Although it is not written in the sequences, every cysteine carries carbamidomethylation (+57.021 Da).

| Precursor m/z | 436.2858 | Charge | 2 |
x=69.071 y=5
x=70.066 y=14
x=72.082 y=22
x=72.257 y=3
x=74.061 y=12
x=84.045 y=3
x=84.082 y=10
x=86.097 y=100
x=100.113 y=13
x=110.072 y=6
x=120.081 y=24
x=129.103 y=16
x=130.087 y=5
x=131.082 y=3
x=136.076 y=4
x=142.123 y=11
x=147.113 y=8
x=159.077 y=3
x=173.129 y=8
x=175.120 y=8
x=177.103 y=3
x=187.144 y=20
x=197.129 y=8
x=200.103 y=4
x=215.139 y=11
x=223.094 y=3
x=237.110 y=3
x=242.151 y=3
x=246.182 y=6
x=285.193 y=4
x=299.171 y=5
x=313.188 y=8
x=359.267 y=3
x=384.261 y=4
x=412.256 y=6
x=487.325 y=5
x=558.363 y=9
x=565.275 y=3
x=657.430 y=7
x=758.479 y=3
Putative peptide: ITVAGALVK
Reliability: 99%
Modifications: none; Chemical formula: C40H74N10O11; Precursor error: +3.7 ppm; Explained intensity: 67%; Bond coverage: 7 of 8; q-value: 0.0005; Protein match: Small ribosomal subunit protein uS4 (rpsD, A0A0K2G9P3); Protein positions: 132-140; Taxon: Nitrospira moscoviensis; Measured neutral mass: 870.557 Da
Peak assignments:
147.113	y_1
246.182	y_2
359.267	y_3
487.325	y_5
558.363	y_6
657.430	y_7
758.479	y_8
215.139	b_2
129.103	y_1-18
130.087	y_1-17
197.129	b_2-18
187.144	a_2
200.103	internal-AGA
242.151	internal-GAL
299.171	internal-VAGA
313.188	internal-AGAL
72.082	Imm-V
74.061	Imm-T
84.082	Imm-K-17
86.097	Imm-L/I

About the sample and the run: Species sampled: Nitrospira moscoviensis. Sample details: strain: M-1; genome: NZ_CP011801.1; material: cells; medium: NOB mineral salts medium with nitrite; setting: membrane bioreactor, steady state; extract: membrane protein fraction (DDM solubilised). Digest: trypsin. Source instrument: Q Exactive.